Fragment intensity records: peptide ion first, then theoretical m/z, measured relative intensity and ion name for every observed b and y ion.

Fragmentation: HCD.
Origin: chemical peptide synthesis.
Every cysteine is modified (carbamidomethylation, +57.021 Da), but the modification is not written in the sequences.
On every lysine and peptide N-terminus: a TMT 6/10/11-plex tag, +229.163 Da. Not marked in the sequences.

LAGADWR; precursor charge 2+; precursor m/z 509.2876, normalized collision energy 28
843.456 2 b(6) | 675.321 2 y(6) | 657.377 87 b(5) | 542.350 2 b(4) | 414.291 3 b(2) |
361.198 100 y(2) | 343.254 4 b(1) | 175.119 3 y(1)

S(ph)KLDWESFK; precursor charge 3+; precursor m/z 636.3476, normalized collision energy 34
1153.609 3 y(7) | 1040.525 5 y(6) | 925.498 50 y(5) | 755.937 8 y(8)++ | 739.419 15 y(4) |
692.849 1 b(7)++ | 649.333 11 b(6)++ | 610.376 100 y(3) | 584.812 6 b(5)++ | 523.344 13 y(2) |
491.772 88 b(4)++ | 434.259 10 b(3)++ | 397.169 7 b(1) | 377.717 6 b(2)++ | 376.276 21 y(1)

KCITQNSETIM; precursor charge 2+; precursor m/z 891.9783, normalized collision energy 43
1203.692 9 b(6) | 1089.649 8 b(5) | 961.591 11 b(4) | 860.543 17 b(3) | 747.459 28 b(2) |
710.387 14 b(8)++ | 645.866 29 b(7)++ | 602.350 100 b(6)++ | 587.428 59 b(1) | 545.328 76 b(5)++ |
263.142 10 y(2) | 150.058 15 y(1)

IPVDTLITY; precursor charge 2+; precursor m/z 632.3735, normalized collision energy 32
1082.666 1 b(8) | 981.618 33 b(7) | 868.534 100 b(6) | 755.450 69 b(5) | 654.402 25 b(4) |
539.375 6 b(3) | 343.254 17 b(1) | 283.129 33 y(2) | 182.081 15 y(1)

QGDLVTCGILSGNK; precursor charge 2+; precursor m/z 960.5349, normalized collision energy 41
1286.698 1 b(10) | 1178.640 3 y(9) | 1173.614 3 b(9) | 1077.592 3 y(8) | 1060.529 9 b(8) |
1003.508 3 b(7) | 917.562 3 y(7) | 860.540 2 y(6) | 843.477 5 b(6) | 747.456 10 y(5) |
742.430 17 b(5) | 643.361 31 b(4) | 634.372 17 y(4) | 547.340 12 y(3) | 530.277 100 b(3) |
490.319 7 y(2) | 415.250 8 b(2) | 376.276 15 y(1) | 358.229 20 b(1)

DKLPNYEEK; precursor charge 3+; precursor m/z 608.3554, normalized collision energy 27
1008.520 37 y(6) | 911.467 11 y(5) | 815.539 11 b(3) | 797.424 26 y(4) | 739.935 22 y(8)++ |
724.395 15 b(8)++ | 702.455 7 b(2) | 659.874 22 b(7)++ | 634.361 20 y(3) | 595.353 24 b(6)++ |
513.821 28 b(5)++ | 505.318 28 y(2) | 504.764 17 y(6)++ | 408.273 59 b(3)++ | 376.276 33 y(1) |
351.731 100 b(2)++ | 345.197 17 b(1)

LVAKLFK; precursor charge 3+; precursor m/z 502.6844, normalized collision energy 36
1163.792 2 y(6) | 1064.723 3 y(5) | 993.686 4 y(4) | 983.702 2 b(5) | 870.618 2 b(4) |
636.428 30 y(3) | 582.399 100 y(6)++ | 565.889 20 b(6)++ | 532.865 56 y(5)++ | 523.344 39 y(2) |
513.360 14 b(3) | 497.347 23 y(4)++ | 492.355 24 b(5)++ | 442.323 30 b(2) | 435.812 28 b(4)++ |
376.276 30 y(1) | 343.254 50 b(1)

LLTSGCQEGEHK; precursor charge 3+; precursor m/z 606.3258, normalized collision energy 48
989.529 2 b(7) | 861.470 6 b(6) | 828.441 3 y(5) | 701.440 33 b(5) | 699.399 13 y(4) |
644.418 30 b(4) | 642.377 4 y(3) | 557.386 46 b(3) | 513.335 36 y(2) | 456.338 70 b(2) |
376.276 100 y(1) | 350.203 3 y(4)++ | 343.254 97 b(1) | 257.171 32 y(2)++

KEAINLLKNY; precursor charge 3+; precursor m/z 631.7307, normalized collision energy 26
1306.757 6 y(9) | 1177.714 16 y(8) | 1106.677 18 y(7) | 993.593 38 y(6) | 900.592 9 b(4) |
879.550 25 y(5) | 799.534 15 b(8)++ | 766.466 59 y(4) | 653.382 54 y(3) | 620.905 100 b(7)++ |
564.363 89 b(6)++ | 507.821 57 b(5)++ | 450.800 54 b(4)++ | 394.258 30 b(3)++ | 358.739 25 b(2)++ |
296.124 7 y(2) | 182.081 4 y(1)

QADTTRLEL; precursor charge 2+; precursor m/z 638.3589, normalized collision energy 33
918.489 21 y(8) | 847.452 8 y(7) | 746.388 11 b(5) | 732.425 69 y(6) | 645.341 23 b(4) |
631.377 6 y(5) | 572.812 64 b(8)++ | 544.293 100 b(3) | 530.330 3 y(4) | 508.290 12 b(7)++ |
451.748 47 b(6)++ | 429.266 15 b(2) | 374.229 1 y(3) | 358.229 40 b(1) | 261.145 5 y(2) |
132.102 3 y(1)

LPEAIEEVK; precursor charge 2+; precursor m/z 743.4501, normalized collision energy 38
1143.646 80 y(8) | 1110.624 6 b(8) | 1046.593 6 y(7) | 1011.556 11 b(7) | 917.551 20 y(6) |
882.513 12 b(6) | 846.513 14 y(5) | 753.471 10 b(5) | 733.429 30 y(4) | 640.387 19 b(4) |
604.387 23 y(3) | 572.327 5 y(8)++ | 569.350 16 b(3) | 475.344 28 y(2) | 440.307 3 b(2) |
376.276 44 y(1) | 343.254 100 b(1)

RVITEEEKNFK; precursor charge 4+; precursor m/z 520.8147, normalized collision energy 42
1086.599 10 b(7) | 957.557 9 b(6) | 847.990 4 y(10)++ | 828.514 8 b(5) | 798.456 3 y(9)++ |
779.454 11 b(9)++ | 741.914 16 y(8)++ | 722.432 6 b(8)++ | 691.390 21 y(7)++ | 637.387 58 y(3) |
626.869 27 y(6)++ | 598.424 5 b(3) | 568.994 5 b(10)+++ | 562.347 25 y(5)++ | 543.803 18 b(7)++ |
523.344 48 y(2) | 519.972 15 b(9)+++ | 497.826 28 y(4)++ | 485.340 4 b(2) | 481.957 7 b(8)+++ |
479.282 21 b(6)++ | 414.761 24 b(5)++ | 386.271 19 b(1) | 376.276 100 y(1) | 350.239 4 b(4)++ |
299.716 6 b(3)++ | 243.174 7 b(2)++ | 193.639 31 b(1)++

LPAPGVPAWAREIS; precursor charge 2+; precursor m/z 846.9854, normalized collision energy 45
1350.716 10 y(13) | 1253.664 2 y(12) | 1182.627 8 y(11) | 1085.574 3 y(10) | 1028.552 1 y(9) |
932.577 3 b(8) | 929.484 22 y(8) | 832.431 4 y(7) | 764.487 10 b(6) | 761.394 6 y(6) |
665.418 14 b(5) | 575.315 7 y(5) | 511.344 19 b(3) | 504.278 7 y(4) | 440.307 14 b(2) |
343.254 100 b(1) | 219.134 1 y(2)